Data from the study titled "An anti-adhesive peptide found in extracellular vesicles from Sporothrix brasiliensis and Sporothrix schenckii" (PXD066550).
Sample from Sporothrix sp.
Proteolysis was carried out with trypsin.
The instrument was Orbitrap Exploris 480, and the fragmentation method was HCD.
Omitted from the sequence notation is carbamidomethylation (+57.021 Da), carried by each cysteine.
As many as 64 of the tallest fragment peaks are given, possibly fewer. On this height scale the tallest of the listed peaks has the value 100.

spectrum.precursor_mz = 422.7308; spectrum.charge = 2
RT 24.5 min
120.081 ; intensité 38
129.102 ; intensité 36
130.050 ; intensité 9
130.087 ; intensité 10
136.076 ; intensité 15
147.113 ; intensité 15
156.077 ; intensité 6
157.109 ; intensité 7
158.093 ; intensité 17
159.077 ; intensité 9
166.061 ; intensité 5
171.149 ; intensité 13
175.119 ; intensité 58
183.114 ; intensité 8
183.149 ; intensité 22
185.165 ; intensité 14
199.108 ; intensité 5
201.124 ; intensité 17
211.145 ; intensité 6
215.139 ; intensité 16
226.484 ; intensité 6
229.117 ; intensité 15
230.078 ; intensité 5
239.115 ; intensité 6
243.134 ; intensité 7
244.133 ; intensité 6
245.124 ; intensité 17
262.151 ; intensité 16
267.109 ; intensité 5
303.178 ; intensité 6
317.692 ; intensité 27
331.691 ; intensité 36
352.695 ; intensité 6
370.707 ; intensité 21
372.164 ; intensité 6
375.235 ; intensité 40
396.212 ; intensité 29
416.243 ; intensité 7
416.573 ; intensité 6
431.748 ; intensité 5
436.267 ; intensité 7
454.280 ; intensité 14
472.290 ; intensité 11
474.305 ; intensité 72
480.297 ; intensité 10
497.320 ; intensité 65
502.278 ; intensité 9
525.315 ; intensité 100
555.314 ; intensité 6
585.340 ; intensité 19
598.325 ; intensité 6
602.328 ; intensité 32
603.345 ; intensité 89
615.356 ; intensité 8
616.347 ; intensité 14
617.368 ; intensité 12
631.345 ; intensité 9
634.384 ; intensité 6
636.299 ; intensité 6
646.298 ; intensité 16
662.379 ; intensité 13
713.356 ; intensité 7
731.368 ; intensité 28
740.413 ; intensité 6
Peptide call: LDGSPISR, 0.99
Formula: C35H61N11O13
Error: +2.4 ppm
Explained intensity: 23%
Bonds covered: 6 of 7
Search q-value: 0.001
Stretches of unproven order: G3-S4
Assigned peaks: 175.119 y1, 262.151 y2, 375.235 y3, 472.290 y4, 616.347 y6, 731.368 y7, 229.117 b2, 157.109 y1-H2O, 158.093 y1-NH3, 245.124 y2-NH3, 454.280 y4-H2O, 598.325 y6-H2O, 713.356 y7-H2O, 201.124 a2